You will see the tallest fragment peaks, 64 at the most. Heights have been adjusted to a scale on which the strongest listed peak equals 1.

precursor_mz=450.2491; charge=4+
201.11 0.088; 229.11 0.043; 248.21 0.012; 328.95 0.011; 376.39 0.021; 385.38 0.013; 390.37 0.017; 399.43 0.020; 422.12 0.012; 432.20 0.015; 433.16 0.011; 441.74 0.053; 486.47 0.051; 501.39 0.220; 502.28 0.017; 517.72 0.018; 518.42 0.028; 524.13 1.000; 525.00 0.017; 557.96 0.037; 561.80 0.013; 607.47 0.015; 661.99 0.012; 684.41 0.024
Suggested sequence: DLLDKVLPHLYNETK
Match confidence: 99%
Mods: none; Calculated mass: 1796.9672 Da; Precursor mass error: +0.0 ppm; Explained intensity: 83%; Bond coverage: 4 of 14; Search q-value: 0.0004; Neutral mass: 1796.967 Da
Matched peaks: {"201.11": "a2", "229.11": "b2", "486.47": "y12(3+)", "501.39": "y8(2+)", "524.13": "y13(3+)", "557.96": "y9(2+)", "684.41": "b6"}

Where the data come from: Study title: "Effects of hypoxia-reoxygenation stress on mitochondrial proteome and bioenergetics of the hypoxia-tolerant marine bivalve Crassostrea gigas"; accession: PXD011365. Derived from Magallana gigas. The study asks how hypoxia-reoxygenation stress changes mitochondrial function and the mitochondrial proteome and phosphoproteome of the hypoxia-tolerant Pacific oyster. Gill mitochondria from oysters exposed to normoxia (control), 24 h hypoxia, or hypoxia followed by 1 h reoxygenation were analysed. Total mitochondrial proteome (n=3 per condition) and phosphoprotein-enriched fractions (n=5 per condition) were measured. Experimental condition: material: gill mitochondria; extract: phosphoprotein-enriched mitochondrial proteins. Cleaved with trypsin. The fragment scans are low resolution (about ±0.5 m/z).